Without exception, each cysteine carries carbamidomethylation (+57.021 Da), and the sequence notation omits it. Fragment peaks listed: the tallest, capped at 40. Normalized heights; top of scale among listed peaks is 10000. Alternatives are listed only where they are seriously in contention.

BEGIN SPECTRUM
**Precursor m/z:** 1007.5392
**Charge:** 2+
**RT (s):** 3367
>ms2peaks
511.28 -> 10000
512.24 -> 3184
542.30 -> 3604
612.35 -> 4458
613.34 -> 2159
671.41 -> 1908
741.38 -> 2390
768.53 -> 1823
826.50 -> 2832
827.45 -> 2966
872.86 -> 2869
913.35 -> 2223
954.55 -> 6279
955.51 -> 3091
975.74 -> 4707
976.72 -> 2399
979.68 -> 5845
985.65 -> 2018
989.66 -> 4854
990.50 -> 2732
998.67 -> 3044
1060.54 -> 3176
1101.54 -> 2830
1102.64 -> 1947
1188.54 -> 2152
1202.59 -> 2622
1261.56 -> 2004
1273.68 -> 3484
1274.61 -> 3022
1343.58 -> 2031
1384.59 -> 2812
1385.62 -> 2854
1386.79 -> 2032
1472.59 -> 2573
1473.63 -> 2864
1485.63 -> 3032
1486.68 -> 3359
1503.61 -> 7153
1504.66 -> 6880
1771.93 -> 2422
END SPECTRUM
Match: DPTQWIATFGATITPPAVK
Estimated confidence: very likely, 90%
Modified residues: none
Precursor mass error: +3.3 ppm
Explained intensity: 66%
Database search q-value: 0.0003
Measured neutral mass: 2013.064 Da
Residues whose order the peaks leave open: D1-W5, G10-A11, T12-I13, P15-K19
Interpreted peaks: y5+ (511.28); y5+ M+1 (512.24); y6+ (612.35); y6+ M+1 (613.34); b6+ (741.38); y8+ (826.50); b8+ (913.35); y10+ (954.55); y10+ M+1 (955.51); prec-H2O++ (998.67); b9+ (1060.54); y11+ (1101.54); y11+ M+1 (1102.64); b11+ (1188.54); y12+ (1202.59); a12+ (1261.56); y13+ (1273.68); y13+ M+1 (1274.61); b13-H2O+ (1384.59); b13-NH3+ (1385.62); y14+ (1386.79); b14-H2O+ (1485.63); b14-NH3+ (1486.68); b14+ (1503.61); b14+ M+1 (1504.66)

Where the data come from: Synthetic tryptic peptide pools, 1 h LC gradient, Orbitrap Fusion Lumos, DDA with HCD, ion trap CID, ETD fragmentation methods. Sample conditions: run type: standard; material: synthetic tryptic peptide pool. Frag. method: CID. Fragment m/z values are accurate only to about 0.5. These are synthetic peptides, not a digest.